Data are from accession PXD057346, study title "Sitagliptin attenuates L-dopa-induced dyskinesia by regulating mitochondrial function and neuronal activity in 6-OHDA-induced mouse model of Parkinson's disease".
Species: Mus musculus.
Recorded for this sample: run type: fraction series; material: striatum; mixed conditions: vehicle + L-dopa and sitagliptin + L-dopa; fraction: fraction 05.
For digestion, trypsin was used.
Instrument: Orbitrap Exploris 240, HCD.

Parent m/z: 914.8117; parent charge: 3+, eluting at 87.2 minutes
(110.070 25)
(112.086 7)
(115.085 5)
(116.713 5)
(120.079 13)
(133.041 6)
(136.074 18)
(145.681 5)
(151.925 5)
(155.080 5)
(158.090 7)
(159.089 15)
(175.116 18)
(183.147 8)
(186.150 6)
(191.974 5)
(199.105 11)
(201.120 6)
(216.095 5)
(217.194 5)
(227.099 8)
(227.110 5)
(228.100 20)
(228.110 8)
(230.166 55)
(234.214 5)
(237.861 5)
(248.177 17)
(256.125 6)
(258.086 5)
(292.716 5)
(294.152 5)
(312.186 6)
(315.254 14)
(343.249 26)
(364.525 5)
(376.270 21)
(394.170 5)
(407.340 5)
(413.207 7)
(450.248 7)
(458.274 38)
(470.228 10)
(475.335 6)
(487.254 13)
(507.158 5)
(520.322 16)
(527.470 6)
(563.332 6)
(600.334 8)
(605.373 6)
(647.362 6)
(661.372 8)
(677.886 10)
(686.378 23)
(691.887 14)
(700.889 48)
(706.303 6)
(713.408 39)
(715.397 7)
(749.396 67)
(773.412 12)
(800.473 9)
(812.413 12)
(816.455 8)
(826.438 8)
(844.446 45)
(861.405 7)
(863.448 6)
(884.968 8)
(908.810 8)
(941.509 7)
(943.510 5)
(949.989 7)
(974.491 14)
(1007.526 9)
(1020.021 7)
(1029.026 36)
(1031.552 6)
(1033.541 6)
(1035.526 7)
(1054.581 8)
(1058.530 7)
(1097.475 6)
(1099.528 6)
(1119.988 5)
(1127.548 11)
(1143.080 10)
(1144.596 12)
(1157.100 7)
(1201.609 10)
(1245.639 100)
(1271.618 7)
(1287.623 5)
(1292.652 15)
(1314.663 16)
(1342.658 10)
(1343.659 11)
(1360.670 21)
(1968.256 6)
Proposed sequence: (+229.16)-LDIDSAPITARN(+0.98)TGIIC(+57.02)TIGPASR
Reliability: 99%
Other contenders: n/a
Bond coverage: 15 of 23 | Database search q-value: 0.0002 | Protein match: Pyruvate kinase PKM (Pkm, P52480) | Precursor neutral mass: 2741.413 Da
Interpreted peaks: 112.086: imm(R-NH3), 133.041: imm(C(cam)), 155.080: internal GP, 158.090: y1-NH3, 175.116: y1, 230.166: cleaved tag, 256.125: internal SAP, 312.186: internal PIT, 315.254: a1, 343.249: b1, 413.207: y4-NH3, 458.274: b2, 470.228: y5-NH3, 487.254: y5, 600.334: y6, 686.378: b4, 691.887: b11++, 749.396: b12++, 773.412: b5, 816.455: a6, 826.438: b6-H2O, 844.446: b6, 861.405: y8, 884.968: b15++, 908.810: p-H2O+++, 949.989: y18++, 974.491: y9, 1020.021: y20-H2O++, 1029.026: y20++, 1054.581: b8, 1143.080: y22++, 1144.596: y11, 1157.100: b20++, 1245.639: y12, 1342.658: y13-H2O, 1343.659: y13-H2O iso1, 1360.670: y13